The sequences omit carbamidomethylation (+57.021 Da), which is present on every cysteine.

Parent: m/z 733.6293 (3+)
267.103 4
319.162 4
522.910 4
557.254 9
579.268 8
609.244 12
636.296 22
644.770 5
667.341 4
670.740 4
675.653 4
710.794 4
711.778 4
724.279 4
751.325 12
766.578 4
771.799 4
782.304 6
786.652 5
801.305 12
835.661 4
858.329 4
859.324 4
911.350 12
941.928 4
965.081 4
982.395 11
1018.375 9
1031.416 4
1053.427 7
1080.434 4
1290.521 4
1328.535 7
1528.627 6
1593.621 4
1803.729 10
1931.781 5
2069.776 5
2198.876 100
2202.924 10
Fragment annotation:
| m/z | ion |
|---|---|
| 267.103 | b2 |
| 319.162 | y3 |
| 579.268 | y5 |
| 609.244 | b10²⁺ |
| 636.296 | y6 |
| 644.770 | b11²⁺ |
| 751.325 | y7 |
| 782.304 | b13²⁺ |
| 801.305 | b6 |
| 858.329 | b7 |
| 859.324 | b15²⁺ |
| 911.350 | y8 |
| 982.395 | y9 |
| 1018.375 | b8 |
| 1031.416 | y18²⁺ |
| 1053.427 | y10 |
| 1803.729 | y16 |
| 2198.876 | prec |
First choice: HEEFEEGCKAACN[Deamidated]GPYDGK
How sure: 0.99
Modified residues: deamidation on N13; Precursor error: -0.9 ppm; Intensity explained: 70%; Cleavages seen: 14 of 18; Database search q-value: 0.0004; Precursor neutral mass: 2197.866 Da; Order not shown by the fragments: F4-E6, D17-K19

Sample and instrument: Sample organism: Mus musculus. Sample conditions: material: sperm from caudal epididymis; time: 8 weeks old; multiplexed genotypes: Tmem232 knockout and wild type. Protease for the digest: trypsin. Spectra were acquired on timsTOF Pro. Charge deconvolution was applied to those fragments whose charge was readable.